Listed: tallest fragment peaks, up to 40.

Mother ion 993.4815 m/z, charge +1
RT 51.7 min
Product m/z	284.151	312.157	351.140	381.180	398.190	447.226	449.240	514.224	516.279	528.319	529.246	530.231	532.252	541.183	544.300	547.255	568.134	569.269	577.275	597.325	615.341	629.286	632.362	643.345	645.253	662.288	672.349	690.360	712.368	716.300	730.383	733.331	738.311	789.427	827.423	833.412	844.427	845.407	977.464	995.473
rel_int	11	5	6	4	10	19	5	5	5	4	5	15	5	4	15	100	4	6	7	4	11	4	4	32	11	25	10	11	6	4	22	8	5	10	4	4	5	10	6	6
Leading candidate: FLADPVSNM
Certainty: almost certain
PTMs: none | Monoisotopic mass: 992.4637 Da | Precursor mass error: +10.6 ppm | Intensity explained: 61% | Backbone bonds with an ion: 6 of 8 | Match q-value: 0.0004 | Protein's organism: Homo sapiens | Precursor neutral mass: 992.474 Da | Residues the ladder does not order: F1-L2, P5-V6
Fragment ions: 547.26: y5, 643.35: b6, 662.29: y6, 730.38: b7, 447.23: b4, 530.23: y5-NH3, 645.25: y6-NH3, 733.33: y7, 351.14: y3, 712.37: b7-H2O, 529.25: y5-H2O, 844.43: b8, 312.16: internal DPV, 827.42: b8-NH3, 716.30: y7-NH3

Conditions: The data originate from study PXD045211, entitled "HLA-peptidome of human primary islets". The material is from Homo sapiens. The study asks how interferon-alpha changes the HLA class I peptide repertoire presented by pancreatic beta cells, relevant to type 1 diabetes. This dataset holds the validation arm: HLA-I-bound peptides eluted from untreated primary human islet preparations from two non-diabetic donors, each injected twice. Islets lysed by bead beating in IGEPAL buffer; HLA-I complexes immunoprecipitated with W6/32 beads, peptides acid-eluted, 5 kDa filtered, C18 cleaned; nanoElute Aurora C18 60 min gradient on timsTOF SCP, DDA-PASEF. Experimental condition: material: pancreatic islets; clinical group: non-diabetic donor; treatment: none (untreated); extract: HLA class I-bound peptides (W6/32 immunoprecipitation). Sample preparation did not include digestion with a protease. MS/MS acquired on timsTOF SCP.